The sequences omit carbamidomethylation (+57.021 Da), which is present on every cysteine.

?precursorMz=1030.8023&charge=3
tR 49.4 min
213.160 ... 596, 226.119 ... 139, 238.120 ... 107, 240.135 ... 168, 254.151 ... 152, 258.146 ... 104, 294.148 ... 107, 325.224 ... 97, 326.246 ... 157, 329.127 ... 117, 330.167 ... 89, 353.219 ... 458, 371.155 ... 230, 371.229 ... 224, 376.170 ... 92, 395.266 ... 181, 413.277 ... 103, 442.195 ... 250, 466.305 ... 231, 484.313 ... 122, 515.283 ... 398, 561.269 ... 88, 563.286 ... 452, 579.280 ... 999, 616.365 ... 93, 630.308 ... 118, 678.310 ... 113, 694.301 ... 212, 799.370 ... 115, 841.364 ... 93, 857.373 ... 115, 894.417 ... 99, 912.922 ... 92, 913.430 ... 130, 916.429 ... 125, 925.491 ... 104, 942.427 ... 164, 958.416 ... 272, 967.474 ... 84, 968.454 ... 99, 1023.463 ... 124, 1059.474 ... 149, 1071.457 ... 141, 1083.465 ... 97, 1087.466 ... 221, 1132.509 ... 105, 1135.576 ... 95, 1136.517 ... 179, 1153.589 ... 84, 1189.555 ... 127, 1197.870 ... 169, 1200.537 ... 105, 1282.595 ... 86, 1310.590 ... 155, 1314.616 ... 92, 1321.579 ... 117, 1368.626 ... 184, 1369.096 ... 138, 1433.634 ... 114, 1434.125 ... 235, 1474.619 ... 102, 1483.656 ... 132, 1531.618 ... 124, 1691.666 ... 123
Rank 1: VIISAPSADAPMFVCGCNLETYDPSTM[Oxidation]K (confident)
Modified residues: oxidation on M27; Calculated monoisotopic mass: 3089.3854 Da; Mass error: -0.1 ppm; Intensity explained: 51%; Bonds covered: 16 of 27; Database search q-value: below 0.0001; Taxon: Giardia duodenalis; Neutral mass: 3089.385 Da; Order taken from the database: V1-I2, P6-A10, P11-M12, F13-V14, C17-N18, P24-T26, M27-K28
Marked peaks:
294.148 y2 +M[Oxidation]K
579.280 y5 +PST
694.301 y6 +D
857.373 y7 +Y
958.416 y8 +T
1087.466 y9 +E
1200.537 y10 +L
1474.619 y12 +CN
1531.618 y13 +G
1691.666 y14 +C
1083.465 y18++
213.160 b2 +VI
326.246 b3 +I
413.277 b4 +S
484.313 b5 +A
925.491 b10
1153.589 b12 +PM
515.283 y5-CH4SO
561.269 y5-H2O
630.308 y6-CH4SO
894.417 y8-CH4SO
1023.463 y9-CH4SO
395.266 b4-H2O
466.305 b5-H2O
1135.576 b12-H2O
371.155 int(PSAD)
376.170 int(PMF)
442.195 int(PSADA)

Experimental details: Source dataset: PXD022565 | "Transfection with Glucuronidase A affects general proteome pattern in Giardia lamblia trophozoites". Sample from Giardia duodenalis assemblage B. Experimental condition: strain: WBC6; material: trophozoites; genotype: wild type (untransfected); medium: modified TYI-S-33. Digestion enzyme: trypsin. Which instrument and fragmentation? Q Exactive HF and HCD.